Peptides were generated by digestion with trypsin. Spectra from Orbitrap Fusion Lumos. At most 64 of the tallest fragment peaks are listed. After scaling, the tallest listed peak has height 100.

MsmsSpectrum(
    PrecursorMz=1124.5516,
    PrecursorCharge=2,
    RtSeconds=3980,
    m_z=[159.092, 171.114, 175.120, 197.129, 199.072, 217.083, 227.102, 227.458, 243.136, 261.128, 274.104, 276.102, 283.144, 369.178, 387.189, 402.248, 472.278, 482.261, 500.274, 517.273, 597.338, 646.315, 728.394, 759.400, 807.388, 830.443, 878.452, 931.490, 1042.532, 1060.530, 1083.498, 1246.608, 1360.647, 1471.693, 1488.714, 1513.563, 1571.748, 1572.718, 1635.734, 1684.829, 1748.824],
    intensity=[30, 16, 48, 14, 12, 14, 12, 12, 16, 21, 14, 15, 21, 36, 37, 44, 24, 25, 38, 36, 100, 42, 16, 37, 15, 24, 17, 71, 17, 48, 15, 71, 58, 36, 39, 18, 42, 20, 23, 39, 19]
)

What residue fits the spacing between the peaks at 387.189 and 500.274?
A residue mass of 113.084, that of leucine or isoleucine (L/I), matches the observed gap of 113.085.

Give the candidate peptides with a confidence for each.
LGSEILM[Oxidation]QNWETALEDLNR
ID confidence: 99%
Other contenders: -

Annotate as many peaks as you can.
[(159.092, "Imm-W"), (171.114, "b2"), (175.120, "y1"), (199.072, "int. SE-18"), (217.083, "int. SE"), (243.136, "int. EI"), (261.128, "int. LM[Oxidation]"), (274.104, "int. GSE"), (276.102, "int. M[Oxidation]Q"), (369.178, "b4-18"), (387.189, "b4"), (402.248, "y3"), (472.278, "a5"), (482.261, "b5-18"), (500.274, "b5"), (517.273, "y4"), (646.315, "y5"), (759.400, "y6"), (830.443, "y7"), (931.490, "y8"), (1042.532, "y9-18"), (1060.530, "y9"), (1246.608, "y10"), (1360.647, "y11"), (1471.693, "b13-18"), (1488.714, "y12"), (1571.748, "y13-64"), (1635.734, "y13"), (1684.829, "y14-64"), (1748.824, "y14")]

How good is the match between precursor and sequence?
The m/z should be 1124.5494 in theory, so the error is +2.0 ppm.